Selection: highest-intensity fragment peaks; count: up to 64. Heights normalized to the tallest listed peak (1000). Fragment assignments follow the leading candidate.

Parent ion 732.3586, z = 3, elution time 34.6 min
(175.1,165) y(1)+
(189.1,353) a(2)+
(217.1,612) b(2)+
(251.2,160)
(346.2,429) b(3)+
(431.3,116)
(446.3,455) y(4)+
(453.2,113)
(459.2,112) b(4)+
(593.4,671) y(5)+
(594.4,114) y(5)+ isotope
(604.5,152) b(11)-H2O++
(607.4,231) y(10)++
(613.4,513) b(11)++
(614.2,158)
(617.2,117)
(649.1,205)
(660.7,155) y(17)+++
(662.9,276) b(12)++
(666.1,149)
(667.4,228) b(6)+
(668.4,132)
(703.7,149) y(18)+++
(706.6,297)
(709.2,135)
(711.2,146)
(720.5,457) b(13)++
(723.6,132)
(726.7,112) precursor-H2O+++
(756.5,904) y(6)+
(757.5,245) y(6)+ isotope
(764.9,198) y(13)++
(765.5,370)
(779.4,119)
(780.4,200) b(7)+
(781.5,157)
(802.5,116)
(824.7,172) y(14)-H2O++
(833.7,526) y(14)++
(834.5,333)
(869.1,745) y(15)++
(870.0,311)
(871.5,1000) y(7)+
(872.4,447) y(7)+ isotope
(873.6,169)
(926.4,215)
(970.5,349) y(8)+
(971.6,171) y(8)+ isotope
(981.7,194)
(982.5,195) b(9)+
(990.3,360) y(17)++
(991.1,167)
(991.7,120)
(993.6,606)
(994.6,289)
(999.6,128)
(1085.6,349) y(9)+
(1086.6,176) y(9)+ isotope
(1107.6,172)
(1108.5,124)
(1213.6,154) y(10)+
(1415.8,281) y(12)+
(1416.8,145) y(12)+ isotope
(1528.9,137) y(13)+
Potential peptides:
1. SEELAHLSDKDVDYFSALR, probability 99%
Modified residues: none; Molecular formula: C96H147N25O34; Monoisotopic mass: 2194.0542 Da; Error: -0.1 ppm; Bonds covered: 15 of 18; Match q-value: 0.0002

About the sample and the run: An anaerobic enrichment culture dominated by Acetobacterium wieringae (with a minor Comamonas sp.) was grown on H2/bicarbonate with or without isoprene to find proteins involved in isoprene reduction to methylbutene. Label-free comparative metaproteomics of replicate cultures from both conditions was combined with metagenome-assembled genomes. Sample conditions: organism: enrichment culture (Acetobacterium wieringae and Comamonas sp.); material: cells; medium: H2/bicarbonate minimal medium; treatment: no isoprene; time: 10 days. Cleaved with trypsin. Mass spectrometer: Orbitrap Fusion Lumos. Fragmentation method: HCD. Low-resolution MS/MS; allow 0.5 m/z on fragment masses.